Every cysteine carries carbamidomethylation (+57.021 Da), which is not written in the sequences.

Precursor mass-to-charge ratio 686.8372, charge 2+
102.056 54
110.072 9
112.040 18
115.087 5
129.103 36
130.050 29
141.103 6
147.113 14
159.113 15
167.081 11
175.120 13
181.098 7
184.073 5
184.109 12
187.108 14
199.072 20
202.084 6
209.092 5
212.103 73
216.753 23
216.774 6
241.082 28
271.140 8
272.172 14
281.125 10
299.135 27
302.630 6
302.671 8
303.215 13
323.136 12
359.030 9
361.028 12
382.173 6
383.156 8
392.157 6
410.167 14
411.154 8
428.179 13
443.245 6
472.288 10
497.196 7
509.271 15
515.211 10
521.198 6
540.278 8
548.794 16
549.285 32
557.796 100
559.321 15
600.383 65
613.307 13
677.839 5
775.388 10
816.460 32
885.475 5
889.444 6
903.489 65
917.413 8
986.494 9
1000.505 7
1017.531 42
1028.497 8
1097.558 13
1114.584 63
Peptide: (ac)-SEPNSESPTVRK
Est. probability: 99%
Other contenders: none
Modifications: acetylation on the N-terminus
Formula: C56H93N17O23
Monoisotopic mass: 1371.6630 Da
Share of listed intensity explained: 70%
Bonds covered: 8 of 11
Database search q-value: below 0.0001
Protein match: COP9 signalosome complex subunit 1 (EmuJ_000933300, A0A068YA22)
Position in protein: 2-13
Organism: Echinococcus multilocularis
Measured neutral mass: 1371.660 Da
Ion assignments: 102.056 a1; 129.103 y1-H2O; 130.050 b1; 147.113 y1; 184.073 int NS-H2O; 184.109 int PN-CO; 202.084 int NS; 212.103 int PN; 241.082 b2-H2O; 281.125 int PNS-H2O; 299.135 int PNS; 303.215 y2; 428.179 int EPNS; 443.245 y8-H2O++; 509.271 y9++; 515.211 int PNSES; 548.794 y10-H2O++; 549.285 y10-NH3++; 557.796 y10++; 600.383 y5; 613.307 y11-H2O++; 677.839 p-H2O++; 816.460 y7; 885.475 y8-H2O; 903.489 y8; 1000.505 y9-NH3; 1017.531 y9; 1097.558 y10-NH3; 1114.584 y10

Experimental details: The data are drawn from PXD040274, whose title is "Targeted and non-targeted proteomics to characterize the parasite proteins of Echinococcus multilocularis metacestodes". organism=Echinococcus multilocularis. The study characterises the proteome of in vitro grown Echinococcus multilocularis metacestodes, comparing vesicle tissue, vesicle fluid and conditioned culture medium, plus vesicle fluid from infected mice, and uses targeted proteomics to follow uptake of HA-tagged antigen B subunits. Sample conditions: material: metacestode vesicle tissue; method: nanoLC C18, Q Exactive, data-dependent label-free. The digest was prepared with trypsin. Precursors were fragmented using HCD.